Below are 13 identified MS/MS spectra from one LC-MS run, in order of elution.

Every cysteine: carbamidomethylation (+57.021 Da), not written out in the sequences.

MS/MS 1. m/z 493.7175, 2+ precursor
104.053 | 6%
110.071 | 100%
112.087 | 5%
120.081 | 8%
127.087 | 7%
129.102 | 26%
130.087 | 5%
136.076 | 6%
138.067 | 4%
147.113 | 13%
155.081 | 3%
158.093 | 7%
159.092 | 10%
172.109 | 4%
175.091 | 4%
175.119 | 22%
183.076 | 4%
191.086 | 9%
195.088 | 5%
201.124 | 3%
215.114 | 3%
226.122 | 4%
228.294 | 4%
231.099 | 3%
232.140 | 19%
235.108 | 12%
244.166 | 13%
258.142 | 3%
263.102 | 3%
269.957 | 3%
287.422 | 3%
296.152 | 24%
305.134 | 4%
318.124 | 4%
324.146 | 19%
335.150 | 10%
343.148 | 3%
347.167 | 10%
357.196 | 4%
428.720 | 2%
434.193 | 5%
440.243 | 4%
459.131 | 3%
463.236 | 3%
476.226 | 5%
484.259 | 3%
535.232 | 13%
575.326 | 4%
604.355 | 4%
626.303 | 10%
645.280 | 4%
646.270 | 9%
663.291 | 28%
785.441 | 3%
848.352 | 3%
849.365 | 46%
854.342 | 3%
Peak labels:
mz,ion
175.119,y1 +R
335.150,y2 +C
535.232,y4 +AE
663.291,y5 +Q
849.365,y6 +W
324.146,b2 +HW
158.093,y1-NH3
318.124,y2-NH3
645.280,y5-H2O
646.270,y5-NH3
434.193,b3-H2O
296.152,a2
110.071,immonium H
112.087,immonium R-NH3
159.092,immonium W
Assignment: HWQAECR (very strong, 99%)
Modifications: only the fixed ones; Backbone bonds with an ion: 5 of 6

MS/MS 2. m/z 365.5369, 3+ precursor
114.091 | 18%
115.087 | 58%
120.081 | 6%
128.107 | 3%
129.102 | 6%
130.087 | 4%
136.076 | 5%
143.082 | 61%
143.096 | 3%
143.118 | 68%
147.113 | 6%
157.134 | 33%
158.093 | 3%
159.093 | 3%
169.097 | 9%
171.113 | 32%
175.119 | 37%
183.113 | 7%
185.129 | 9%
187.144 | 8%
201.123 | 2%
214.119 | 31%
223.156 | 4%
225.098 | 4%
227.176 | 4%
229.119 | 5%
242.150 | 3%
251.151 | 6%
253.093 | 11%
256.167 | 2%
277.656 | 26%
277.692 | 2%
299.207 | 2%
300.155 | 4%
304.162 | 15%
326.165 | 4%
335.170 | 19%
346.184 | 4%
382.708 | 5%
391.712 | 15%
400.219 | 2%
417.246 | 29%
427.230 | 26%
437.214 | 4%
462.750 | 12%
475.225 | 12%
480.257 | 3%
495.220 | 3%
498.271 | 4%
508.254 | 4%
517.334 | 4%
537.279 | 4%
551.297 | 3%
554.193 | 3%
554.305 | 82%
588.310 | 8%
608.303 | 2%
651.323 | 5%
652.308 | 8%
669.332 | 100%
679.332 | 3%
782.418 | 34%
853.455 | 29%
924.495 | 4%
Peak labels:
mz,ion
175.119,y1 +R
304.162,y2 +E
417.246,y3 +L
554.305,y4 +H
277.656,y4²⁺
669.332,y5 +D
335.170,y5²⁺
782.418,y6 +I
391.712,y6²⁺
853.455,y7 +A
427.230,y7²⁺
924.495,y8 +A
462.750,y8²⁺
498.271,y9²⁺ +A
171.113,b2 +VA
242.150,b3 +A
158.093,y1-NH3
400.219,y3-NH3
537.279,y4-NH3
651.323,y5-H2O
652.308,y5-NH3
326.165,y5-H2O²⁺
382.708,y6-H2O²⁺
143.118,a2
115.087,int. AA-CO
143.082,int. AA
157.134,int. AI-CO
185.129,int. AI
201.123,int. ID-CO
214.119,int. AAA
223.156,int. HL-CO
225.098,int. DH-CO
229.119,int. ID
251.151,int. HL
253.093,int. DH
256.167,int. AAI
300.155,int. AID
437.214,int. AIDH
495.220,int. DHLE
Assignment: VAAAIDHLER (very strong, 99%)
Modifications: none; Backbone bonds with an ion: 9 of 9

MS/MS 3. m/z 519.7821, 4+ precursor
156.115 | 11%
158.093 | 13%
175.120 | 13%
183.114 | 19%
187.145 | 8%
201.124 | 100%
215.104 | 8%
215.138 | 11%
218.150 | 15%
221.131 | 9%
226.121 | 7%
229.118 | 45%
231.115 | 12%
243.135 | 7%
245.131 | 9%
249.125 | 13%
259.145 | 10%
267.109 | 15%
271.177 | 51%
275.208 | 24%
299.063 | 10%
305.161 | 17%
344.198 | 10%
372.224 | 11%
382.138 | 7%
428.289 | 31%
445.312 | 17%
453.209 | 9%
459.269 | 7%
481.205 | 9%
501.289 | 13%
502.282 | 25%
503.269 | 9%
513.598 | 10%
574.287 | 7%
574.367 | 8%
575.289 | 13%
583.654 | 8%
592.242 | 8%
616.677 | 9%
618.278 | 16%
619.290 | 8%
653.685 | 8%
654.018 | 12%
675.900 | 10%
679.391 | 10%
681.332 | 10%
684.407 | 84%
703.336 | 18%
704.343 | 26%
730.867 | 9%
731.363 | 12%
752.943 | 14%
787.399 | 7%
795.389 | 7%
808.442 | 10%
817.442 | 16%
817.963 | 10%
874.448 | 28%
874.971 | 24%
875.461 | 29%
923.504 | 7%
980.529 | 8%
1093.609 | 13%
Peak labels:
mz,ion
275.208,y2 +KK
445.312,y4 +GL
574.367,y5 +E
372.224,y10³⁺
684.407,y12²⁺ +PR
752.943,y13²⁺ +H
502.282,y13³⁺
817.442,y14²⁺ +E
874.971,y15²⁺ +D
583.654,y15³⁺
616.677,y16³⁺ +V
229.118,b2 +VE
428.289,y4-NH3
675.900,y12-NH3²⁺
808.442,y14-H2O²⁺
980.529,y17-NH3²⁺
201.124,a2
187.145,int. TL-CO
215.104,int. VD
215.138,int. TL
226.121,int. PQ
243.135,int. LE
267.109,int. EH
382.138,int. DEH
481.205,int. VDEH
Assignment: VEVDEHPRPQTTLEGLKK (very strong, 99%)
Modifications: none; Backbone bonds with an ion: 9 of 17

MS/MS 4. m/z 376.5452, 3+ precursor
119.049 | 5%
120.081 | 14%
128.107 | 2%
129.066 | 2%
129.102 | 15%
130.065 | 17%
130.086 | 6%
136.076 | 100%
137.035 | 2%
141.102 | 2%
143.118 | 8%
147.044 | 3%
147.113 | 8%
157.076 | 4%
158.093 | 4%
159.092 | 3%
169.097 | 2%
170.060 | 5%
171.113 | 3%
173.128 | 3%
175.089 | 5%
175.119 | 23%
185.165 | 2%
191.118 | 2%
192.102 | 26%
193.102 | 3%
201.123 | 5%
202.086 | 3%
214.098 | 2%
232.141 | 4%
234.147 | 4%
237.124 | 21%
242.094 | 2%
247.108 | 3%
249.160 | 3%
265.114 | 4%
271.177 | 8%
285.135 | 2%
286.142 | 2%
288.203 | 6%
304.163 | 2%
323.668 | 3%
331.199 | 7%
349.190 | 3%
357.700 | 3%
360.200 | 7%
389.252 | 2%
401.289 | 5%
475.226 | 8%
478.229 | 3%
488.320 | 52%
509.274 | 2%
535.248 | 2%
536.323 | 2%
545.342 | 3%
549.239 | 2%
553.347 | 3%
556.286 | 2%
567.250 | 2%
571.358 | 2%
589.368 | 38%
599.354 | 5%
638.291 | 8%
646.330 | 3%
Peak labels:
mz,ion
147.113,y1 +K
234.147,y2 +S
331.199,y3 +P
357.700,y6²⁺ +HFV
129.066,b2 +AG
129.102,y1-H2O
130.086,y1-NH3
349.190,y6-NH3²⁺
120.081,immonium F
Assignment: AGIATHFVPSK (strong, 90%)
Modifications: none; Backbone bonds with an ion: 5 of 10

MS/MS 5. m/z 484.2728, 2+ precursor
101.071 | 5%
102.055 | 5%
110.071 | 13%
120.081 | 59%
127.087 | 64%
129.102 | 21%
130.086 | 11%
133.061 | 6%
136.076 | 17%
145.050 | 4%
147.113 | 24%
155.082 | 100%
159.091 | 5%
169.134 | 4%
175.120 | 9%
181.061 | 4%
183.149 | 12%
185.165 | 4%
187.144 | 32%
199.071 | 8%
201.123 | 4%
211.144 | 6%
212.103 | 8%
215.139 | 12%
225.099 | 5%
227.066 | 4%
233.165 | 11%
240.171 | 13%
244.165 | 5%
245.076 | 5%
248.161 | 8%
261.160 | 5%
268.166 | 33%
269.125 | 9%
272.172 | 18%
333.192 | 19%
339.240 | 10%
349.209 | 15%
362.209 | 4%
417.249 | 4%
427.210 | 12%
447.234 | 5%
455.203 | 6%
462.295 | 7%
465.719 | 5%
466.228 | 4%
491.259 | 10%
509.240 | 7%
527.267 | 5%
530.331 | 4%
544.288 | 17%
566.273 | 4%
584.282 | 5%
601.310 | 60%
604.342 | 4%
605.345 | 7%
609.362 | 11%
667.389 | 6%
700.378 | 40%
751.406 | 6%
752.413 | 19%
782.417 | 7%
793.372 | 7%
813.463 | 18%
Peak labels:
mz,ion
147.113,y1 +K
333.192,y2 +W
447.234,y3 +N
544.288,y4 +P
601.310,y5 +G
700.378,y6 +V
813.463,y7 +L
155.082,b2 +GP
268.166,b3 +L
129.102,y1-H2O
130.086,y1-NH3
527.267,y4-NH3
584.282,y5-NH3
127.087,a2
240.171,a3
183.149,int. PL-CO
211.144,int. PL
212.103,int. PN
269.125,int. GPN
455.203,int. GPNW
159.091,immonium W
Assignment: GPLVGPNWK (very strong, 99%)
Modifications: none; Backbone bonds with an ion: 7 of 8
Looks chimeric with: TLFITGASR, 2+, precursor 483.27. Ions: y1 175.120, b2 215.139, b3 362.209, y5 491.259, y6 604.342, y7 751.406

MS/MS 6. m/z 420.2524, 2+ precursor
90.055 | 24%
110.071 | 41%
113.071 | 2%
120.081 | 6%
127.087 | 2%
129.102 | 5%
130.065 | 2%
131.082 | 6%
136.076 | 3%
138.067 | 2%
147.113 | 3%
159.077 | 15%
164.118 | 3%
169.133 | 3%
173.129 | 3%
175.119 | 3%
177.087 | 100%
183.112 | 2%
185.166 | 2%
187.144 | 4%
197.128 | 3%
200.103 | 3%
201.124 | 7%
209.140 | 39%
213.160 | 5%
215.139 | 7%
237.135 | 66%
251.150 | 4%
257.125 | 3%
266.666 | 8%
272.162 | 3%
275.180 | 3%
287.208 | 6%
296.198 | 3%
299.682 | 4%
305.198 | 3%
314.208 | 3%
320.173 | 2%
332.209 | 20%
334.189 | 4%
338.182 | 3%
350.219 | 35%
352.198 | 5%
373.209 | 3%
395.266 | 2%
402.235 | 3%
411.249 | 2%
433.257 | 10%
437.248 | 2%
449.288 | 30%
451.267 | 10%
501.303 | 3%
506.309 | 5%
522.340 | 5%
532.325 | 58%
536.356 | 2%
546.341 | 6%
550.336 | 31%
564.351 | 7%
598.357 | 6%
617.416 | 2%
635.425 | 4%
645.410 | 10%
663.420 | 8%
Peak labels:
mz,ion
90.055,y1 +A
177.087,y2 +S
237.135,b2 +HV
350.219,b3 +L
449.288,b4 +V
550.336,b5 +T
663.420,b6 +L
159.077,y2-H2O
272.162,y3-H2O
373.209,y4-H2O
532.325,b5-H2O
266.666,b5-H2O²⁺
645.410,b6-H2O
209.140,a2
522.340,a5
635.425,a6
411.249,p-H2O²⁺
173.129,int. VT-CO
183.112,int. VT-H2O
185.166,int. VL-CO
187.144,int. TL-CO
197.128,int. TL-H2O
201.124,int. VT
213.160,int. VL
215.139,int. TL
296.198,int. LVT-H2O
314.208,int. LVT
110.071,immonium H
Assignment: HVLVTLSA (very strong, 99%)
Modifications: none; Backbone bonds with an ion: 6 of 7

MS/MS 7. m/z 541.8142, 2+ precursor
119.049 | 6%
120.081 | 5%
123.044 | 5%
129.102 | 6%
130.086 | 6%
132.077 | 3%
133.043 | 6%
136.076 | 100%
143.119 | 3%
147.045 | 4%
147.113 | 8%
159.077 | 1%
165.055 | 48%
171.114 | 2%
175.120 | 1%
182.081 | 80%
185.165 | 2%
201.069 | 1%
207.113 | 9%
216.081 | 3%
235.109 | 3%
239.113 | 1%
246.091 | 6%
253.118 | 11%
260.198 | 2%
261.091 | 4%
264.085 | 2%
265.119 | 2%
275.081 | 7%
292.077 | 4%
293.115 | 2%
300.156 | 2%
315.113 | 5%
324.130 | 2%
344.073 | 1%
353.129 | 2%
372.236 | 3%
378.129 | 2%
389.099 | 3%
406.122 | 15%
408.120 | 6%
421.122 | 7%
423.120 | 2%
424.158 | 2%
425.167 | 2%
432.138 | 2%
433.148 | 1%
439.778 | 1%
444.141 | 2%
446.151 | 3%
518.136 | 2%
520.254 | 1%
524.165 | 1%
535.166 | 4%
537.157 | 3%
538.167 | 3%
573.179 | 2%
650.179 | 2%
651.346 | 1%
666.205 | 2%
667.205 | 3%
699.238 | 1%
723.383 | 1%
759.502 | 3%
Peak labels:
mz,ion
147.113,y1 +K
260.198,y2 +L
759.502,y7
324.130,b3 +DAH
651.346,b6 +TLI
129.102,y1-H2O
130.086,y1-NH3
439.778,y8-H2O²⁺
520.254,b5-H2O
159.077,a2
Assignment: DAHTLIATLK (strong, 90%)
Modifications: none; Backbone bonds with an ion: 4 of 9

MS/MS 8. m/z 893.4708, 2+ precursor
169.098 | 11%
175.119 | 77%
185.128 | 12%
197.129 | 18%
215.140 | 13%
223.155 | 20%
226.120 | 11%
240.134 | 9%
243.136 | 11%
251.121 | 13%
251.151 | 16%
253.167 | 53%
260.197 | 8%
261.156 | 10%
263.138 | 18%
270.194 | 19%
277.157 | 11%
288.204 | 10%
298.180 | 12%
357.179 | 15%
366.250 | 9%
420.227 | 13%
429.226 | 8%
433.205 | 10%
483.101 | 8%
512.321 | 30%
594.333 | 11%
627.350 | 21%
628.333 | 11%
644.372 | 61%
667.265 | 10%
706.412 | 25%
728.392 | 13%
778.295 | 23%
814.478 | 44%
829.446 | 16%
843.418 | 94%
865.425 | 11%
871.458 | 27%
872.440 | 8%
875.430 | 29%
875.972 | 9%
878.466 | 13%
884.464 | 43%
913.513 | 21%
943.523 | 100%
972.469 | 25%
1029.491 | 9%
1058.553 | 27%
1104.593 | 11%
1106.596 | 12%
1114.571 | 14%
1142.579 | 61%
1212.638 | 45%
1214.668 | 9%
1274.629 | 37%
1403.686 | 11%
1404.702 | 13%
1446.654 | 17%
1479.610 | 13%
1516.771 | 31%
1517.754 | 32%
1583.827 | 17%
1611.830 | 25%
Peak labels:
mz,ion
175.119,y1 +R
288.204,y2 +I
644.372,y6
814.478,y8 +GI
943.523,y9 +E
1058.553,y10 +D
1274.629,y12 +SE
1403.686,y13 +E
1516.771,y14 +L
270.194,b2 +IR
512.321,b4 +LE
728.392,b6 +SE
843.418,b7 +D
972.469,b8 +E
1029.491,b9 +G
1142.579,b10 +I
1611.830,b15
627.350,y6-NH3
253.167,b2-NH3
366.250,b3-NH3
1583.827,a15
884.464,p-H2O²⁺
185.128,int. AI
215.140,int. LE-CO
243.136,int. LE
298.180,int. IPS
357.179,int. PSTA
Assignment: IRLESEDEGIPSTAIR (very strong, 99%)
Modifications: none; Backbone bonds with an ion: 10 of 15

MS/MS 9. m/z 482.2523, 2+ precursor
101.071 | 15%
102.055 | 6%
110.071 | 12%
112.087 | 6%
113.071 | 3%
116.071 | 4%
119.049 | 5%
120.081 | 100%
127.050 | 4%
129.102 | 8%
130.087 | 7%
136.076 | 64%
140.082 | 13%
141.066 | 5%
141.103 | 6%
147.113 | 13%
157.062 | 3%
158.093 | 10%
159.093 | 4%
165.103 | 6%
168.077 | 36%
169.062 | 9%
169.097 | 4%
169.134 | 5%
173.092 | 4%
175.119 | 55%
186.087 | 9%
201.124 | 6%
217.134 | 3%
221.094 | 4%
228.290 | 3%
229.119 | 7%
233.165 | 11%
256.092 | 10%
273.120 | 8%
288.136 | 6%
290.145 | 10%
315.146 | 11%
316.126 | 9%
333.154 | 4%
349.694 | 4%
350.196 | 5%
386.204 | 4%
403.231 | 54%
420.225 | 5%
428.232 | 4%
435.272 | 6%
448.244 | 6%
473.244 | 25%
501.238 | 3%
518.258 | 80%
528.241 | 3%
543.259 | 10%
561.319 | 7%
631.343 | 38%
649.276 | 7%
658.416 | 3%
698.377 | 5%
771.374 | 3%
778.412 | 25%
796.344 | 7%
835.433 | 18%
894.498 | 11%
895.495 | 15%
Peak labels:
mz,ion
175.119,y1 +R
290.145,y2 +D
403.231,y3 +L
518.258,y4 +D
631.343,y5 +L
778.412,y6 +F
835.433,y7 +G
186.087,b2 +QG
333.154,b3 +F
273.120,y2-NH3
386.204,y3-NH3
501.238,y4-NH3
168.077,b2-H2O
169.062,b2-NH3
315.146,b3-H2O
316.126,b3-NH3
428.232,b4-H2O
543.259,b5-H2O
771.374,b7-H2O
101.071,a1
158.093,a2
473.244,p-H2O²⁺
201.124,int. LD-CO
229.119,int. LD
112.087,immonium R-NH3
120.081,immonium F
Assignment: QGFLDLDR (strong, 90%)
Modifications: none; Backbone bonds with an ion: 7 of 7

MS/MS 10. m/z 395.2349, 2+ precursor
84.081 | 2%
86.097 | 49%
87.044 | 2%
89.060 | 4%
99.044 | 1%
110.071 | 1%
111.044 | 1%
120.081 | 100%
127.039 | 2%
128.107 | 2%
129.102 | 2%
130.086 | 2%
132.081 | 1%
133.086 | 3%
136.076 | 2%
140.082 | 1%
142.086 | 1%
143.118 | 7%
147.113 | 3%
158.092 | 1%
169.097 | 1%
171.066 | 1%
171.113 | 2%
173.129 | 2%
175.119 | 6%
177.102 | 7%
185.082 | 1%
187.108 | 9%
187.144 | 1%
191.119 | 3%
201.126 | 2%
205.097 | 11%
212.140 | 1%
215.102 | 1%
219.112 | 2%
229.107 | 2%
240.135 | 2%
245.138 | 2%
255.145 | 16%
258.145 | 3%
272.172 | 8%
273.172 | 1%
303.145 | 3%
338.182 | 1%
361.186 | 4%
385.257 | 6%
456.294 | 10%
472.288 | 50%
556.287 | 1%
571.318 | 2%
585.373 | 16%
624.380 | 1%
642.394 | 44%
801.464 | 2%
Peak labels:
mz,ion
175.119,y1 +R
272.172,y2 +P
385.257,y3 +L
472.288,y4 +S
585.373,y5 +I
642.394,y6 +G
205.097,b2 +FG
158.092,y1-NH3
255.145,y2-NH3
624.380,y6-H2O
177.102,a2
143.118,int. GI-CO
171.113,int. GI
173.129,int. IS-CO
201.126,int. IS
240.135,int. GIS-H2O
258.145,int. GIS
86.097,immonium L/I
120.081,immonium F
Assignment: FGISLPR (very strong, 99%)
Modifications: none; Backbone bonds with an ion: 6 of 6

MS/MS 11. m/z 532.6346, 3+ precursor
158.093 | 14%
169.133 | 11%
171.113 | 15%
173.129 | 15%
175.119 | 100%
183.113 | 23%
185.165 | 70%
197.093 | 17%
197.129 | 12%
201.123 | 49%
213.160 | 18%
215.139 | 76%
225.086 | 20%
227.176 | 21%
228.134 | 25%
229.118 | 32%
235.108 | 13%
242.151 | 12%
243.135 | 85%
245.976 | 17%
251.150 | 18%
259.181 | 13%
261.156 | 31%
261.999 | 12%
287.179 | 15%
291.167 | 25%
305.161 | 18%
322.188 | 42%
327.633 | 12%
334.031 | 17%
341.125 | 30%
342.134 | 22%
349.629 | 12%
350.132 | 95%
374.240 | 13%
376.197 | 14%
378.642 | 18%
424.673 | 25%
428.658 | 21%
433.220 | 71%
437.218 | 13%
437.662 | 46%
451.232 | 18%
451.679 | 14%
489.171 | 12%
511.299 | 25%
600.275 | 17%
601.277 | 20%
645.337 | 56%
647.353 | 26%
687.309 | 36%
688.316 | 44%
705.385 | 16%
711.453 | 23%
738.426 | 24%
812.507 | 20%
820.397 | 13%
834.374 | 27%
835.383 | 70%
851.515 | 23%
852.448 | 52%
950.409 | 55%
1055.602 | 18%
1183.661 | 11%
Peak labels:
mz,ion
261.156,y2 +NK
374.240,y3 +L
511.299,y4 +H
738.426,y6 +NI
851.515,y7 +L
1055.602,y9 +GF
1183.661,y11 +GA
243.135,b2 +IE
215.139,a2
Assignment: IEVAGAGFLNIHLNK (very strong, 99%)
Modifications: none; Backbone bonds with an ion: 8 of 14
Looks chimeric with: IDFSYFDR, 2+, precursor 531.75. Ions: y1 175.119, b2 229.118, y3 437.218, y4 600.275, y5 687.309, y6 834.374

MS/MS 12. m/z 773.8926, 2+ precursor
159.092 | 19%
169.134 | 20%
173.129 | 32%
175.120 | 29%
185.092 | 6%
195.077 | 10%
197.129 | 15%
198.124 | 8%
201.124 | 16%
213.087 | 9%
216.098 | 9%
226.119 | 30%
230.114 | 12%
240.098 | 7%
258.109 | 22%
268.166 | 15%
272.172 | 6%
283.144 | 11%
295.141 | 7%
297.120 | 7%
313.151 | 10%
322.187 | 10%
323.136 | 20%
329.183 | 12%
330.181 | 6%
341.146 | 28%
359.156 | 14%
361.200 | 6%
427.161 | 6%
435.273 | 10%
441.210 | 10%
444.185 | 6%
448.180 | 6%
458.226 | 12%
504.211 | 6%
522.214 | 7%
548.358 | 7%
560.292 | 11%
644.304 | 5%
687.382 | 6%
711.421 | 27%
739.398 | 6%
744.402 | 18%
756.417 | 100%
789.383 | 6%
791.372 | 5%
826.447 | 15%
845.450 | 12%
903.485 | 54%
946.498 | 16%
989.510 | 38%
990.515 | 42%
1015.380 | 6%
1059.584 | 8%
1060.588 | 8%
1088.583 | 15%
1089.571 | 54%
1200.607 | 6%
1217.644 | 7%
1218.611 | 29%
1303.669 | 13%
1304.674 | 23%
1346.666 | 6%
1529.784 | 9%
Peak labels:
mz,ion
175.120,y1 +R
361.200,y2 +W
560.292,y4 +AQ
756.417,y6 +PV
903.485,y7 +F
1089.571,y8 +W
1218.611,y9 +E
1346.666,y10 +Q
201.124,b2 +SL
329.183,b3 +Q
458.226,b4 +E
644.304,b5 +W
791.372,b6 +F
1200.607,y9-H2O
173.129,a2
169.134,int. PV-CO
197.129,int. PV
230.114,int. QE-CO
240.098,int. QE-H2O
258.109,int. QE
268.166,int. PVA
444.185,int. QEW
159.092,immonium W
Assignment: SLQEWFPVAQWR (very strong, 99%)
Modifications: none; Backbone bonds with an ion: 8 of 11

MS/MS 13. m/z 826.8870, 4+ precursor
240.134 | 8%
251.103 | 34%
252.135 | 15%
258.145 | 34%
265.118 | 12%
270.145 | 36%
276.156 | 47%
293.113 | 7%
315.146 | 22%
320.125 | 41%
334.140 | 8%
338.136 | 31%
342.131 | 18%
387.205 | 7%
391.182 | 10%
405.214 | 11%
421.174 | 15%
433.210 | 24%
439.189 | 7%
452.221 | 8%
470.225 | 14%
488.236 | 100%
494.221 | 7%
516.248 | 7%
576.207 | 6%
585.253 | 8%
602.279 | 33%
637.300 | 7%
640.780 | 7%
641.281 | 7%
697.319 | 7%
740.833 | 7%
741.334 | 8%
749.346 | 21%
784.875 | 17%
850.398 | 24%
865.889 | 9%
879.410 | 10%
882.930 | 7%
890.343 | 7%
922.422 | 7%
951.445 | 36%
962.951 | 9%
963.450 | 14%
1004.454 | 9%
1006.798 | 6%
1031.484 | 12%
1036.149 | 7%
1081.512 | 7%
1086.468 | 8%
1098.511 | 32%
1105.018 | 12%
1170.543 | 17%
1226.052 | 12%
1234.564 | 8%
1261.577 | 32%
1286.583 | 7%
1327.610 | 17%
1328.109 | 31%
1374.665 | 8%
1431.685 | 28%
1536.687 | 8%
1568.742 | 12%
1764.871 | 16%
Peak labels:
mz,ion
276.156,y2 +EK
391.182,y3 +D
488.236,y4 +P
602.279,y5 +N
749.346,y6 +F
850.398,y7 +T
951.445,y8 +T
1098.511,y9 +F
1261.577,y10 +Y
1374.665,y11 +L
1431.685,y12 +G
1568.742,y13 +H
784.875,y13²⁺
1764.871,y15 +PV
882.930,y15²⁺
962.951,y16²⁺ +C
1031.484,y17²⁺ +H
1105.018,y18²⁺ +F
1170.543,y19²⁺ +M
1234.564,y20²⁺ +Q
1327.610,y21²⁺ +W
258.145,y2-H2O
470.225,y4-H2O
585.253,y5-NH3
1226.052,y20-NH3²⁺
270.145,b3-H2O
433.210,b4-H2O
251.103,int. SY
315.146,int. WQ
320.125,int. SYS-H2O
338.136,int. SYS
342.131,int. PDE
387.205,int. SIW
494.221,int. HCPV
576.207,int. MFHC
963.450,y16²⁺ iso1
1328.109,y21²⁺ iso1
Assignment: VTSYSIWQMFHCPVHGLYFTTFNPDEK (very strong, 99%)
Modifications: only the fixed ones; Backbone bonds with an ion: 19 of 26

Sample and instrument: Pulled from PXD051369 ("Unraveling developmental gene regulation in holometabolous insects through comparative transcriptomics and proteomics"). Derived from Bombyx mori. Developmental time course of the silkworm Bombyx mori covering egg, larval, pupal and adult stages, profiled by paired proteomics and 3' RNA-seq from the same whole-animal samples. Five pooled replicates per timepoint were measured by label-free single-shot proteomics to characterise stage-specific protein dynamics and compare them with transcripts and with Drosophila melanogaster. Experimental condition: material: whole animal; time: egg, freshly laid (white); stage: egg. enzyme=trypsin. Mass spectrometer Orbitrap Exploris 480, fragmentation HCD.